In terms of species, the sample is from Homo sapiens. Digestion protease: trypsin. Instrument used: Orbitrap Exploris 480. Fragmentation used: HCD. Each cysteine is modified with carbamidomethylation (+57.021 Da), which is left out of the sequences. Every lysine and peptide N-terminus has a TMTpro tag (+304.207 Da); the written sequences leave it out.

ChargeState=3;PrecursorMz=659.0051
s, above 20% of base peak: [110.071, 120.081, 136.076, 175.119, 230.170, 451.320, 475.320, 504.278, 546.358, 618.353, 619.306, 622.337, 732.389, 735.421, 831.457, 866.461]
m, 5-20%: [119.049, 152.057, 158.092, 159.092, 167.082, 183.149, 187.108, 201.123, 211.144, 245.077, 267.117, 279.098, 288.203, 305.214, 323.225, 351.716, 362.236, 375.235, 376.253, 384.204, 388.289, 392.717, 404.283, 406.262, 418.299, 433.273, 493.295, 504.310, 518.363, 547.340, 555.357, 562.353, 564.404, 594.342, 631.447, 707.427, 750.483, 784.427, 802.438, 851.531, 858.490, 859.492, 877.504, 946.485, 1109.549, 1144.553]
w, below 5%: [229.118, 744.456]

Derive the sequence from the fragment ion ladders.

Precursor m/z = 659.0051, charge = 3+, neutral mass = 1973.993 Da.

y ladder as read from the C-terminus, with water plus a proton (19.018) as the base:
y1 175.119: +156.101 = R
y2 288.203: +113.084 = L/I
y3 375.235: +87.032 = S
y4 504.278: +129.043 = E
y5 619.306: +115.028 = D
y6 732.389: +113.083 = L/I
y7 831.457: +99.068 = V
y8 946.485: +115.028 = D
y9 1109.549: +163.064 = Y
MH+ minus the last y ion: 865.45 = an unassigned stretch

b ions: N-terminus first, starting mass one proton (1.007):
b1 406.262: +405.255 = T with the terminal +304.21
b2 493.295: +87.033 = S
b3 622.337: +129.042 = E
b4 735.421: +113.084 = L/I
b5 866.461: +131.040 = M
b7 1144.553: +278.092 = a mass that would fit D + Y, or F + M, or M + M(+15.99)

The matched sequence, TSELMYDVLDESLR, has a theoretical mass of 1973.994 Da. The mass differences alone cannot distinguish L from I.

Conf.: 99%
Marked peaks:
- 136.08: Imm-Y
- 622.34: b3
- 735.42: b4
- 732.39: y6
- 175.12: y1
- 619.31: y5
- 504.28: y4
- 831.46: y7
- 866.46: b5
- 946.49: y8
- 305.21: intact tag
- 375.24: y3
- 1109.55: y9
- 707.43: a4
- 279.10: internal YD
- 594.34: a3
- 493.30: b2
- 1144.55: b7
- 406.26: b1
- 201.12: internal SL
- 158.09: y1-17
- 288.20: y2
- 245.08: internal DE
- 229.12: internal LD
Likely co-fragmented peptide: AAGNPSPILTWLK (3+, m/z 659.40): y1 451.32, b3 504.31, y2 564.40, b4 618.35, y3 750.48, b6 802.44, y4 851.53